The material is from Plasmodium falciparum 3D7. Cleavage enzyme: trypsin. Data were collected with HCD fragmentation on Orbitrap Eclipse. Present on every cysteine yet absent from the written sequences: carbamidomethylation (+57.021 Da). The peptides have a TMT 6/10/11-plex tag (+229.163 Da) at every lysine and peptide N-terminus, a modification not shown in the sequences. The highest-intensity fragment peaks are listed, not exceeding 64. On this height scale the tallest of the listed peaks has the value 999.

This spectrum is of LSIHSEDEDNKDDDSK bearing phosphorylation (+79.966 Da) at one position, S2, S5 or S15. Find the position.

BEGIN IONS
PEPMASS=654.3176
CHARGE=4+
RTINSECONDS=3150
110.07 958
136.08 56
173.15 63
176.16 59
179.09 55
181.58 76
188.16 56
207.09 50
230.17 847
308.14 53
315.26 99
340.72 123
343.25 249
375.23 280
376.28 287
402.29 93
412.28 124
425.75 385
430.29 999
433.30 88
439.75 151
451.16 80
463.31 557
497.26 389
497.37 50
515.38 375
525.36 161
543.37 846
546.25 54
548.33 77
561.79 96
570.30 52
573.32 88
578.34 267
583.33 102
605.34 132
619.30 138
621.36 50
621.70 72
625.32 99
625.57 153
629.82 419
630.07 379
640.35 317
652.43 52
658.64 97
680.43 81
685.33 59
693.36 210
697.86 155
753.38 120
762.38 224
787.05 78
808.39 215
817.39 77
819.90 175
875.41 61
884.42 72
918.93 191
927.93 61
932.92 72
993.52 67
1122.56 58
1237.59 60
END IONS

The evidence from b4++ at 340.72, b2 at 430.29 and b3 at 543.37 fits S5 and not S2. The observation of y2 at 463.31, y3 at 578.34 and y7++ at 640.35 is consistent with S5 and inconsistent with S15. The site turns out to be S5: LSIHS(ph)EDEDNKDDDSK.

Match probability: 99%
Peak annotations:
  110.07 Imm-H
  230.17 cleaved tag
  315.26 a1
  340.72 b4++
  343.25 b1
  375.23 b5-H3PO4++
  376.28 y1
  402.29 a2
  412.28 b2-H2O
  430.29 b2
  439.75 b6-H3PO4++
  463.31 y2
  497.26 b7-H3PO4++
  515.38 a3
  525.36 b3-H2O
  543.37 b3
  546.25 b7++
  561.79 b8-H3PO4++
  578.34 y3
  583.33 y6++
  619.30 b9-H3PO4++
  629.82 precursor-H3PO4++++
  630.07 precursor-H3PO4++++ 13C
  640.35 y7++
  652.43 a4
  680.43 b4
  693.36 y4
  697.86 y8++
  753.38 y9-H2O++
  762.38 y9++
  808.39 y5
  819.90 y10++
  875.41 y11-H2O++
  884.42 y11++
  918.93 y12-H3PO4++
  993.52 b7-H3PO4
  1122.56 b8-H3PO4
  1237.59 b9-H3PO4